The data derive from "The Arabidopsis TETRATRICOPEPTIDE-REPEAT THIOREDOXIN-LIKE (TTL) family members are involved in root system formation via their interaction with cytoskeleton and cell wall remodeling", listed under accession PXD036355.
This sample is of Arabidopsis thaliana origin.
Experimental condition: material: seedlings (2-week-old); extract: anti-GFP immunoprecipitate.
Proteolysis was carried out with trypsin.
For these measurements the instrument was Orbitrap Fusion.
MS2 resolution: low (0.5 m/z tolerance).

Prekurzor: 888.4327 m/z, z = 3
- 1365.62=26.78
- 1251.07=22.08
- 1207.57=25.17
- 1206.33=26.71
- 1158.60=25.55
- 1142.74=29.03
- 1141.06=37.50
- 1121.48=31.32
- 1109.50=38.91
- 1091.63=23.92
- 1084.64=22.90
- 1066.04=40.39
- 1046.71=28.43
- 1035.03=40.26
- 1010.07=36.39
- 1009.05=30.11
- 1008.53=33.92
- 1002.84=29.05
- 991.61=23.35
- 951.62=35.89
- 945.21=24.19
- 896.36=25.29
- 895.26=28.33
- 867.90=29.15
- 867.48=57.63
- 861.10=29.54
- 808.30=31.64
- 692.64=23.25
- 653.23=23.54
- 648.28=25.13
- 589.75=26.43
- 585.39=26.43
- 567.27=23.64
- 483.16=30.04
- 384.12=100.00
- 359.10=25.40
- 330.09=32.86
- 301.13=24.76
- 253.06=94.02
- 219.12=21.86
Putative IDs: {"DHMVLLE[Carbamidomethyl]FVTAAGITHGM[Oxidation]DELYK": "25%", "another sequence or form": "75%"}
Precursor neutral mass: 2662.276 Da
Assignments:
* 253.06 = b2
* 384.12 = b3
* 483.16 = b4
* 648.28 = b11-H2O++
* 692.64 = b12++
* 1008.53 = y8
* 1109.50 = y9
* 1121.48 = b20++
* 1141.06 = y20++
* 1206.33 = y21++